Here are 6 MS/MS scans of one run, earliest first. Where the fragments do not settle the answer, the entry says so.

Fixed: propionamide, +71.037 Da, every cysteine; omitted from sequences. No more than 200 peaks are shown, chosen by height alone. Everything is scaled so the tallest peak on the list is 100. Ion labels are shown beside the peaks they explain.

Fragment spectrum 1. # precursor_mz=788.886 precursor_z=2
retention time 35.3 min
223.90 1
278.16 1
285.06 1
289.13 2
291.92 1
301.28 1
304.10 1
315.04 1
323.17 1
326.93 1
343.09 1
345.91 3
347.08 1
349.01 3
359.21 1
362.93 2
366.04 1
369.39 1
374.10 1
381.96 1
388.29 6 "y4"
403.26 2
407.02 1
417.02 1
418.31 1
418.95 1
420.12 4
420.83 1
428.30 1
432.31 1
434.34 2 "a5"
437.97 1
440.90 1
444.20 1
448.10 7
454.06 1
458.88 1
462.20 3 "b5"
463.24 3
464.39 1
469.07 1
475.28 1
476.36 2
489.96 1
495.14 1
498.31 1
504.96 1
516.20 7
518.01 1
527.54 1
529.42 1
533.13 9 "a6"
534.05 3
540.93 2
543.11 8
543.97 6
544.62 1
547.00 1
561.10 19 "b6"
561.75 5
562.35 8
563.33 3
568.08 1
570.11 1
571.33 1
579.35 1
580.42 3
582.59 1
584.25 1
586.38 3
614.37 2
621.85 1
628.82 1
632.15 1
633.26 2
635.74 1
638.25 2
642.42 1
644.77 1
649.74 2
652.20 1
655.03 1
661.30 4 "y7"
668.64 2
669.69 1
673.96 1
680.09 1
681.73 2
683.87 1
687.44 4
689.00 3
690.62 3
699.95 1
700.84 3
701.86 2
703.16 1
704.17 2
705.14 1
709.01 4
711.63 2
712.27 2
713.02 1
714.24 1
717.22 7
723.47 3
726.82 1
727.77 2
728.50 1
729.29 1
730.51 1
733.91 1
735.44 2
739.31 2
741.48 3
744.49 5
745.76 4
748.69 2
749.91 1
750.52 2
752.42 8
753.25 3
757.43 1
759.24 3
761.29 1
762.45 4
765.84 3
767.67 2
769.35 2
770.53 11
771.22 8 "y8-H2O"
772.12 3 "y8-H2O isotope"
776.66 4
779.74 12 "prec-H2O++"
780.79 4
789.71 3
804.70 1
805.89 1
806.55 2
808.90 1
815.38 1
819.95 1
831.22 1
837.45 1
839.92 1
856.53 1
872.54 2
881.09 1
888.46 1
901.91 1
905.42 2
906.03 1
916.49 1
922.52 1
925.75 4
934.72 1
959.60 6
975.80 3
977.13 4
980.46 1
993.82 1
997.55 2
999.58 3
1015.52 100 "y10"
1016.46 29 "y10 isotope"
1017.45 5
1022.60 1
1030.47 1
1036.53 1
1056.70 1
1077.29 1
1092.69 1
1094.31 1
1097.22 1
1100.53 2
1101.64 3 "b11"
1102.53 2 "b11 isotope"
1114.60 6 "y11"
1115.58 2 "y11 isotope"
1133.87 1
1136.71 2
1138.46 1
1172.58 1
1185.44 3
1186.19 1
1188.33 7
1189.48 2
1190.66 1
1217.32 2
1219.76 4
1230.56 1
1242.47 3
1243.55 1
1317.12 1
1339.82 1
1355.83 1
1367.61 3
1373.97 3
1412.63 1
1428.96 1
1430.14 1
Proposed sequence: IGYGAVPEQDASPSGK as its M+1 isotope (0.99)
Neutral mass: 1575.757 Da (M+1 peak) | Order taken from the database: I1-A5, P7-Q9, D10-A11, P13-K16

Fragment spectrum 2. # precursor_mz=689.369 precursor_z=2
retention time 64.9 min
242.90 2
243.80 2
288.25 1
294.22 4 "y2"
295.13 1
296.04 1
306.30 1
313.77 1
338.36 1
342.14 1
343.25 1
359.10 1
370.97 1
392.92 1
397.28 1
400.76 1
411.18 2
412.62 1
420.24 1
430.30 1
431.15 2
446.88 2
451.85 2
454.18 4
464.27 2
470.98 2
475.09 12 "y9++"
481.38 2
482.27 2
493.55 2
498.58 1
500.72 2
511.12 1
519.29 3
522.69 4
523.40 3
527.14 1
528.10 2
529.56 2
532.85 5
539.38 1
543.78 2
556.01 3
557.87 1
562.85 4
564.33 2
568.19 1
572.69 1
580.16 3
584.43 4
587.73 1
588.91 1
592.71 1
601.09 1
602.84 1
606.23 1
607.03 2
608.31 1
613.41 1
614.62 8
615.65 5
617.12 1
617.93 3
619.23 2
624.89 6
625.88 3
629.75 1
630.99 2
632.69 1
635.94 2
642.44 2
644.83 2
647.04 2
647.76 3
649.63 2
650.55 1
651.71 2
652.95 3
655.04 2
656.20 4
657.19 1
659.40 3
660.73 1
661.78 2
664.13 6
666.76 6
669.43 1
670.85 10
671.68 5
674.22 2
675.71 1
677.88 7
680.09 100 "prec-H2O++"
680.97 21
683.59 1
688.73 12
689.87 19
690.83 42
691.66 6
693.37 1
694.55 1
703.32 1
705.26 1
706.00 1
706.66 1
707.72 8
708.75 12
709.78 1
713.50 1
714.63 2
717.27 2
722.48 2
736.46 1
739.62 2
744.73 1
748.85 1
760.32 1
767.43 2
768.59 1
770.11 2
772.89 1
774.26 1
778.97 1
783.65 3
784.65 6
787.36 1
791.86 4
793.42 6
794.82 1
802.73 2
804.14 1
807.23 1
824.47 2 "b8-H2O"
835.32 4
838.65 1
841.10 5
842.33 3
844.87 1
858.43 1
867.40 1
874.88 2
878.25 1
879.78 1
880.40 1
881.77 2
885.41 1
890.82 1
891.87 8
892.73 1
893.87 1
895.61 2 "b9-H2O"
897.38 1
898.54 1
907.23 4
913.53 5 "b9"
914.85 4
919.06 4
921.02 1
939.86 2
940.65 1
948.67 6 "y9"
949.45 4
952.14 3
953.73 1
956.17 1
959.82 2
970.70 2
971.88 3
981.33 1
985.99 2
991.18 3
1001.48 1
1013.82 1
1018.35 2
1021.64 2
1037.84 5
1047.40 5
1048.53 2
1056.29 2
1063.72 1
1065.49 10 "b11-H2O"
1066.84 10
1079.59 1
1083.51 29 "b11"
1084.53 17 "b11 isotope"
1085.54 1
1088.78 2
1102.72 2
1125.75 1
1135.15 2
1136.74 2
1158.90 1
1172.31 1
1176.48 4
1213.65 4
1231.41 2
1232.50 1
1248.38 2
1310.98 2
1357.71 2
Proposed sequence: ELADGAREAGLKF as its M+1 isotope (0.99)
Neutral mass: 1376.723 Da (M+1 peak) | Order taken from the database: E1-D4, G5-A9, G10-L11, K12-F13

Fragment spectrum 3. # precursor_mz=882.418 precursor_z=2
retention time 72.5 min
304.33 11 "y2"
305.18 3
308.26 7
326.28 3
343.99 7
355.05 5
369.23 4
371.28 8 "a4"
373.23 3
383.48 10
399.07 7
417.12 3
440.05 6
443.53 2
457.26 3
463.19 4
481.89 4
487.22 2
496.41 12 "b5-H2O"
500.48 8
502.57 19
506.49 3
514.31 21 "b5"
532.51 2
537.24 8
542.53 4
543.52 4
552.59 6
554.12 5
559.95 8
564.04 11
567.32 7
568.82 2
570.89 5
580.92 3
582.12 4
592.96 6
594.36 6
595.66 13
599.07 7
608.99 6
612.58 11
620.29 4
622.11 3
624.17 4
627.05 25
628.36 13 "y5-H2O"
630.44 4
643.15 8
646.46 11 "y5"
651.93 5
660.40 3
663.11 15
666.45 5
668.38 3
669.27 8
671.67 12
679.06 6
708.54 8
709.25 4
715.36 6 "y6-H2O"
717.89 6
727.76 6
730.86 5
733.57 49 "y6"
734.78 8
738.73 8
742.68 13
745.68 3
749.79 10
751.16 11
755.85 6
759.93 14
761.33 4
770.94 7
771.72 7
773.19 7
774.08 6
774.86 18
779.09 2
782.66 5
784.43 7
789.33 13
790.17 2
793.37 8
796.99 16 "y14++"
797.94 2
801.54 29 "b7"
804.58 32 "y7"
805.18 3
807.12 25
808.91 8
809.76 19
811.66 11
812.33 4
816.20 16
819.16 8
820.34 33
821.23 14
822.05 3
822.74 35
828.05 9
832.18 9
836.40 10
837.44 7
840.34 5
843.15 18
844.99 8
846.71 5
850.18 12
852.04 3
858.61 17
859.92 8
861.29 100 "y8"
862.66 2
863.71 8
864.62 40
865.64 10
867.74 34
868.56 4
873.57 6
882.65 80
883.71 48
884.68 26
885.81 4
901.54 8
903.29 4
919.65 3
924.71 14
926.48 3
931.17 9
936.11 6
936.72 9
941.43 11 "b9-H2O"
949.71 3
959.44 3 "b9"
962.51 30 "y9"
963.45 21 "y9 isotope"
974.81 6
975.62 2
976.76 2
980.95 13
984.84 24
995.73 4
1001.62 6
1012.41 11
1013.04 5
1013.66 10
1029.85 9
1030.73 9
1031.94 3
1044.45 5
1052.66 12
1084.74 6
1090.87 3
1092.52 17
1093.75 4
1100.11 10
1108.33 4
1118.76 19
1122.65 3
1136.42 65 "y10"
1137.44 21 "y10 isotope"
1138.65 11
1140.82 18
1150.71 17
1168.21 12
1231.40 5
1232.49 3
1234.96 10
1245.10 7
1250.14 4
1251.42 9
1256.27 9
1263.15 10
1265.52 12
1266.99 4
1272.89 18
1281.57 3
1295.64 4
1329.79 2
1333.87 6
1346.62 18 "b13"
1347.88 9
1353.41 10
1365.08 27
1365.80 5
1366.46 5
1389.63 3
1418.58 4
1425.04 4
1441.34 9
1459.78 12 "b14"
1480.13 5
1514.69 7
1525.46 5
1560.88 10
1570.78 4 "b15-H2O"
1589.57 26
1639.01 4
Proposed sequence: VALDDICTGASNDIER as its M+1 isotope (0.99)
Neutral mass: 1762.821 Da (M+1 peak) | Order taken from the database: V1-A2, L3-D5, N12-D13, E15-R16

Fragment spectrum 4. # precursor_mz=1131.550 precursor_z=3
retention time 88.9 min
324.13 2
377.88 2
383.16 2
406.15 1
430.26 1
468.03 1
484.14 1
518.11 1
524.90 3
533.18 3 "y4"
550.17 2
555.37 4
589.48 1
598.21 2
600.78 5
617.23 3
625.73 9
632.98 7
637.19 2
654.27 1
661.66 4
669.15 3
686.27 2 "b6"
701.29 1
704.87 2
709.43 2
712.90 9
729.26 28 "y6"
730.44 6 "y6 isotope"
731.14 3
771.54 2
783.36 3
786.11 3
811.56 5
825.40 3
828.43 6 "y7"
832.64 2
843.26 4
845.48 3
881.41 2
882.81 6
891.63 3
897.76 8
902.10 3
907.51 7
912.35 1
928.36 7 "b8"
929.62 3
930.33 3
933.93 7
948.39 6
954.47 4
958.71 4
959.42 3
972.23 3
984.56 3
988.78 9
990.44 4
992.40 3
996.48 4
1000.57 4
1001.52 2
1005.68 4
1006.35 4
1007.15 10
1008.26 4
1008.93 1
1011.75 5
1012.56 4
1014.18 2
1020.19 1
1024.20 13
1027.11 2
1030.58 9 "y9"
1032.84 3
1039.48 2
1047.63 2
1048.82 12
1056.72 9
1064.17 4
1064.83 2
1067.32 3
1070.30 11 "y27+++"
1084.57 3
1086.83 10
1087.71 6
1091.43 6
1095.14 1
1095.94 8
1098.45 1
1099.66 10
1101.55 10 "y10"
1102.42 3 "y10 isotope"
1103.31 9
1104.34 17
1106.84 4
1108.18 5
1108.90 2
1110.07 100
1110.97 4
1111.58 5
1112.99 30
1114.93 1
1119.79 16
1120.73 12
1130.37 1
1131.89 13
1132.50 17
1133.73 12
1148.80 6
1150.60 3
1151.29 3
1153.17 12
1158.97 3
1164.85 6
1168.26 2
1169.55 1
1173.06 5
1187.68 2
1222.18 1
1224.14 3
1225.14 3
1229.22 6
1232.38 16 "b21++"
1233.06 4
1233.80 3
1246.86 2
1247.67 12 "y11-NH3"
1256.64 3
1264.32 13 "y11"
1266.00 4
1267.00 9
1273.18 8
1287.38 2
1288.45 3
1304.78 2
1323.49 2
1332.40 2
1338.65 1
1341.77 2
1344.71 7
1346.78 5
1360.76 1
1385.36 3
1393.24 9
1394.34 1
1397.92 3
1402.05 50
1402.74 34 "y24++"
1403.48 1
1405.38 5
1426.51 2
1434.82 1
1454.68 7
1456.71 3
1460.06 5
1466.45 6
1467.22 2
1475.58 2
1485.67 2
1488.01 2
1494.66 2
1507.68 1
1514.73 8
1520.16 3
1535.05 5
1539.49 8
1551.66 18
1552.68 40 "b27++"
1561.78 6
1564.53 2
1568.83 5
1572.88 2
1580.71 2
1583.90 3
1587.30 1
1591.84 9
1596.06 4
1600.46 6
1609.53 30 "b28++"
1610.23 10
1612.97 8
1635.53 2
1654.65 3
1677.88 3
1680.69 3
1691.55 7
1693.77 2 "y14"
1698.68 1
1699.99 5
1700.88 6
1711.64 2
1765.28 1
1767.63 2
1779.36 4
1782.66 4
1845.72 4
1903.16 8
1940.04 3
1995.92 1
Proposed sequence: ALEM(ox)KPLETQEN(deam)QVANWEYATTVPVKDDR (0.45); else ALEM(ox)KPLETQENQVANWEYATTVPVKDDR as its M+1 isotope (0.30); else ALEM(ox)KPLETQ(deam)ENQVANWEYATTVPVKDDR (0.15); else ALEM(ox)KPLETQENQ(deam)VANWEYATTVPVKDDR (0.05)
Neutral mass: 3391.628 Da

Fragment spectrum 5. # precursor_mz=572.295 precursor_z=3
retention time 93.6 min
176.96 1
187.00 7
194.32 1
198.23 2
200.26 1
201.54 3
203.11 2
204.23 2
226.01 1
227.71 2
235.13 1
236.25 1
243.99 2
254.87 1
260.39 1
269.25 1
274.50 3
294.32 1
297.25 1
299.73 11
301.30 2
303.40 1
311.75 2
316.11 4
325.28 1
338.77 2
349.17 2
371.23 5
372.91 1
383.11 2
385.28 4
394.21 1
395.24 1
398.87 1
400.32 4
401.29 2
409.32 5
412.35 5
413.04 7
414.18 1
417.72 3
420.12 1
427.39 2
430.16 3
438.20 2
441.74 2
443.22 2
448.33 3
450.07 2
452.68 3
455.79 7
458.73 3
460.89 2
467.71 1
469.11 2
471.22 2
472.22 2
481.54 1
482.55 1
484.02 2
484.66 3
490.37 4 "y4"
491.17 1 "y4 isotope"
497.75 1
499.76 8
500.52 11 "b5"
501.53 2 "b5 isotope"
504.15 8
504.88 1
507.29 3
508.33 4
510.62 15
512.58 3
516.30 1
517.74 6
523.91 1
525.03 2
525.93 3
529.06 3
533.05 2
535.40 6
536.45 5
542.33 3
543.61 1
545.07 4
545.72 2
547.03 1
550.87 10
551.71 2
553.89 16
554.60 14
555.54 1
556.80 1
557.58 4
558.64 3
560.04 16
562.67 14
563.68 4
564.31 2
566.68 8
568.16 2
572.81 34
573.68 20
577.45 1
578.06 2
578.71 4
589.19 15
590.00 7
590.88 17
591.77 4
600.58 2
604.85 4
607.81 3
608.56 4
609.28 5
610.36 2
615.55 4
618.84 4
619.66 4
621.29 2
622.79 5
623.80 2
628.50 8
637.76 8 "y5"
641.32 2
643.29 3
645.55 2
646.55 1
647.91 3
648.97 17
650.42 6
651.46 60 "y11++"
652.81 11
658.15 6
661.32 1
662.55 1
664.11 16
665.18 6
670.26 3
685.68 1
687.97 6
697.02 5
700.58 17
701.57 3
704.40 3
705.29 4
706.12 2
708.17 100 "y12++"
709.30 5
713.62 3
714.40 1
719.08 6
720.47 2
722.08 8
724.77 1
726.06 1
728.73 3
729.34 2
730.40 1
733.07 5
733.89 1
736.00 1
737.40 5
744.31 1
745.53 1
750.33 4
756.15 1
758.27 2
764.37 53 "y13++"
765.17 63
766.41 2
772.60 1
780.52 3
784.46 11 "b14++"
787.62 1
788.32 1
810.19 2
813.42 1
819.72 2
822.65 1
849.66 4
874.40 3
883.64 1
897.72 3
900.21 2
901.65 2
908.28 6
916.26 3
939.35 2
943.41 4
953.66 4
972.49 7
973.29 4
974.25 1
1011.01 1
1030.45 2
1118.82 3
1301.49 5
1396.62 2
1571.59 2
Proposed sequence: GEIISFEDVSFNTKK as its M+1 isotope (0.99)
Neutral mass: 1713.863 Da (M+1 peak) | Order taken from the database: G1-E2, F6-S10, N12-K14

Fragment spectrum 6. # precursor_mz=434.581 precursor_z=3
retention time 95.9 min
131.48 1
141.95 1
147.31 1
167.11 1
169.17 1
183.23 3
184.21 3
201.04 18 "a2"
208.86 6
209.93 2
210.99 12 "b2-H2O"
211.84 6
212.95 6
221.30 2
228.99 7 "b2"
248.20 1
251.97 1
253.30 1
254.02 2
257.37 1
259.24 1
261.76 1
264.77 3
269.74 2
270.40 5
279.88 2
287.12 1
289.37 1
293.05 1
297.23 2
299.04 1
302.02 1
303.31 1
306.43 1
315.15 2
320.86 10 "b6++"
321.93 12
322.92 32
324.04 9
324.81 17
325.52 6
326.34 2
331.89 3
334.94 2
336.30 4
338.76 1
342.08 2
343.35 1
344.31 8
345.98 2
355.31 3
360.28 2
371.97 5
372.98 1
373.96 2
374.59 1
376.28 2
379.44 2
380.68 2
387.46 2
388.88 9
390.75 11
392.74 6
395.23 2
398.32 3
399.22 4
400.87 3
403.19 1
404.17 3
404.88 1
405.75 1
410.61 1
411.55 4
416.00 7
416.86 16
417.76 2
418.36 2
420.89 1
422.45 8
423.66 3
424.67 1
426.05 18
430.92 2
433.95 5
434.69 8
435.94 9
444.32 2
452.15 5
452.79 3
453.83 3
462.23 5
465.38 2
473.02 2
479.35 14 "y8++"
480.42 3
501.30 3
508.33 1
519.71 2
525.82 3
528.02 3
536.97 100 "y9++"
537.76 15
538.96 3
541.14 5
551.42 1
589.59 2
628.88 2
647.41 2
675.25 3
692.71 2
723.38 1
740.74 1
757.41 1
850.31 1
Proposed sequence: DLDSLPFPLRK as its M+1 isotope (0.99)
Neutral mass: 1300.721 Da (M+1 peak) | Order taken from the database: D1-L2, S4-P6, F7-K11

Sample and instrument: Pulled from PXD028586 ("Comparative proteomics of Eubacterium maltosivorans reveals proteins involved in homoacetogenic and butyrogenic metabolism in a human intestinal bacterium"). In terms of species, the sample is from Eubacterium maltosivorans. Sample conditions: material: cells; time: late exponential phase. Digest: trypsin. Instrument used: LTQ Orbitrap. Fragmentation used: CID. Fragment tolerance: 0.5 m/z.